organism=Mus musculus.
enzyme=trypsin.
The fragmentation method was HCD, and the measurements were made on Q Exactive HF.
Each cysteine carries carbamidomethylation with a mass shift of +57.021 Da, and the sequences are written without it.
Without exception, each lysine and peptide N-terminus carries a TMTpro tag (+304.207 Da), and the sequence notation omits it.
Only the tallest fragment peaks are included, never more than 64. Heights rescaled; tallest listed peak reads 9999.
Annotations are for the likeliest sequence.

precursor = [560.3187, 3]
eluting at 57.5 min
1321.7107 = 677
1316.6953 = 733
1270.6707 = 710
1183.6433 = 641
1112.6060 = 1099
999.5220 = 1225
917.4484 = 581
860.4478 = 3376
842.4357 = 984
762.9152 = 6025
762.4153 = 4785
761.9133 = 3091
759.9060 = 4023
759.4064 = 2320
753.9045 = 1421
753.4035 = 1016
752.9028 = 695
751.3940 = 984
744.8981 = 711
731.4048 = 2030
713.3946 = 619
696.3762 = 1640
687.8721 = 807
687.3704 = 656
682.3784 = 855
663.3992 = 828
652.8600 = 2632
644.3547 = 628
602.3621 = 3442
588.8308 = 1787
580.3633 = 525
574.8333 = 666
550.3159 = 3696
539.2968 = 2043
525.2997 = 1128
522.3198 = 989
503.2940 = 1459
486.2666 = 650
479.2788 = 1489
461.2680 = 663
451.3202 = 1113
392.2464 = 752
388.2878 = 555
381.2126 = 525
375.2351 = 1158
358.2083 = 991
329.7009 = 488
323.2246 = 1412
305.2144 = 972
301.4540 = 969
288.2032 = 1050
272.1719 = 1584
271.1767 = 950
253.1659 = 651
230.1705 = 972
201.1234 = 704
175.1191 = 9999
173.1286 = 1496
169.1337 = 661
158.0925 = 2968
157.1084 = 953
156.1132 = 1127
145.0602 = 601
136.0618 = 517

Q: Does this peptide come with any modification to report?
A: No, nothing to report.

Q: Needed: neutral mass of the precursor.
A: Applying (m/z − 1.00728) × 3 yields 1677.934 Da.

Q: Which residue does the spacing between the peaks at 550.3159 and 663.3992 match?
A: That is a gap of 113.0833, so it matches leucine or isoleucine (L/I) (residue mass 113.0841).

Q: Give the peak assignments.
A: {"y1-18": 157.1084, "y1-17": 158.0925, "int(SL-28)": 173.1286, "y1": 175.1191, "int(SL)": 201.1234, "y2-17": 271.1767, "y2": 288.2032, "whole tag": 305.2144, "y3-17": 358.2083, "y3": 375.2351, "b1": 392.2464, "b2-18": 461.2680, "b2": 479.2788, "y4-17": 486.2666, "y4": 503.2940, "a3": 522.3198, "b7^2": 539.2968, "b3": 550.3159, "b8^2": 588.8308, "y5": 602.3621, "y11^2": 644.3547, "b9^2": 652.8600, "b4": 663.3992, "b10-18^2": 687.3704, "b10-18^2 isotope": 687.8721, "b10^2": 696.3762, "y6-18": 713.3946, "y6": 731.4048, "y7-18": 842.4357, "y7": 860.4478, "y8-17": 999.5220, "y9-17": 1112.6060, "y10-17": 1183.6433, "y11-17": 1270.6707}

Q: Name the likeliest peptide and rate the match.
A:
- SSALREEVQSLR	99%